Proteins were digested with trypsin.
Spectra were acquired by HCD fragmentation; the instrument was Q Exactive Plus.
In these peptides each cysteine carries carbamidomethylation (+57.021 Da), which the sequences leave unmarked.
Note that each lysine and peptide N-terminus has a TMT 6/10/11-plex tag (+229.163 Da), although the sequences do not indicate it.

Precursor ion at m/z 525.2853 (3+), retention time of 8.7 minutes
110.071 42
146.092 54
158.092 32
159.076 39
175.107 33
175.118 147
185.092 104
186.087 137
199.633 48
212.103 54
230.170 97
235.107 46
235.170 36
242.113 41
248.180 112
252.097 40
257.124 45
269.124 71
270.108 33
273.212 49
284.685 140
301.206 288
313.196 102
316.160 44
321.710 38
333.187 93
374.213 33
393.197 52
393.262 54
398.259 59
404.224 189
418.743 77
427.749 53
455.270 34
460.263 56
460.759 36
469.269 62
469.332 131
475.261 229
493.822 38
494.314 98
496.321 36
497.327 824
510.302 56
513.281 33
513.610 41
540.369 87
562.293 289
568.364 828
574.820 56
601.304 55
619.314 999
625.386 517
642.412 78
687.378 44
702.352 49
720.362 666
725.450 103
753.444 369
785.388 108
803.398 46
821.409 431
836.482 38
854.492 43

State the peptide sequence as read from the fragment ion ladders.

Precursor at m/z 525.2853 and 3+, hence neutral mass 1572.834 Da.

Reading from the C-terminal end, the y series starts at water plus a proton (19.018):
y1 175.118: +156.100 = R
y3 333.187: +158.069 = maybe A + S, or G + T; order not shown
y4 404.224: +71.037 = A
y5 475.261: +71.037 = A
y6 562.293: +87.032 = S
y7 619.314: +57.021 = G
y8 720.362: +101.048 = T
y9 821.409: +101.047 = T
From the final y ion to the full peptide (MH+): 752.43 = residues left unassigned

In the b series, reading runs from the N-terminus and begins at a proton (1.007):
b1 301.206: +300.199 = A with the terminal +229.16
b2 398.259: +97.053 = P
b3 497.327: +99.068 = V
b4 568.364: +71.037 = A
b5 625.386: +57.022 = G
b6 753.444: +128.058 = Q
b7 854.492: +101.048 = T

Combined: APVAGQTTGSAA[gap 158.069]R. These steps give only the mass of each gap.

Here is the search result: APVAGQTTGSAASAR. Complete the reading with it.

158.069: SA, 158.069 by calculation
The whole peptide comes to 1572.842 Da, against 1572.834 measured.

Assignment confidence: very high, 99%
Peaks accounted for:
| m/z | ion |
|---|---|
| 158.092 | y1-NH3 |
| 159.076 | int(TG) |
| 175.118 | y1 |
| 186.087 | int(GQ) |
| 230.170 | cleaved tag |
| 257.124 | int(AGQ) |
| 273.212 | a1 |
| 301.206 | b1 |
| 316.160 | y3-NH3 |
| 333.187 | y3 |
| 398.259 | b2 |
| 404.224 | y4 |
| 469.332 | a3 |
| 475.261 | y5 |
| 497.327 | b3 |
| 540.369 | a4 |
| 562.293 | y6 |
| 568.364 | b4 |
| 601.304 | y7-H2O |
| 619.314 | y7 |
| 625.386 | b5 |
| 702.352 | y8-H2O |
| 720.362 | y8 |
| 725.450 | a6 |
| 753.444 | b6 |
| 803.398 | y9-H2O |
| 821.409 | y9 |
| 836.482 | b7-H2O |
| 854.492 | b7 |